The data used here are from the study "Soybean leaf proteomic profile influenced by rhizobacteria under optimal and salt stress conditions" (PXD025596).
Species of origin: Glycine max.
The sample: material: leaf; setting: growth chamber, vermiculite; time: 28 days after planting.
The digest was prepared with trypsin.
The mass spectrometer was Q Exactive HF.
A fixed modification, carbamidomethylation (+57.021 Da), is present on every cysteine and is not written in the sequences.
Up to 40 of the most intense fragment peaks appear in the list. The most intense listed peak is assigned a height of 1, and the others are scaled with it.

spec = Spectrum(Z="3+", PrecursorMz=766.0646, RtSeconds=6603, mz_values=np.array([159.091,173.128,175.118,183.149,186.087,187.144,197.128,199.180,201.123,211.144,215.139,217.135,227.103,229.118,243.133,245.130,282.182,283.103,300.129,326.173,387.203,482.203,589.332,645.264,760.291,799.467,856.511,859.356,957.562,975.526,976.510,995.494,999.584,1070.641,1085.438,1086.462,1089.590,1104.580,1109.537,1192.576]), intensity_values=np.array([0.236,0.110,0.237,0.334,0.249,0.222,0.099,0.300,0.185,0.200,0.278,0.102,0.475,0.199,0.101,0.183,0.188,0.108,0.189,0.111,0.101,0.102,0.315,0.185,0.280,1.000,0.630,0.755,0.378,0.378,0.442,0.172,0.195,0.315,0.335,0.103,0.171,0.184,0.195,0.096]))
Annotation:
589.33: y6
799.47: y8 +PI
999.58: y10 +SL
482.20: b4
645.26: b5 +Y
760.29: b6 +D
859.36: b7 +V
326.17: int VPE
Leading candidate: TNHEYDVPEVISLPITGGNLK
Match probability: 90%
Elemental formula: C102H162N26O34 | Calculated monoisotopic mass: 2295.1747 Da | Matched intensity: 28% | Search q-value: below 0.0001 | Source protein: Protein CutA, chloroplastic (LOC100792337, C6TLS9) | Neutral mass: 2295.172 Da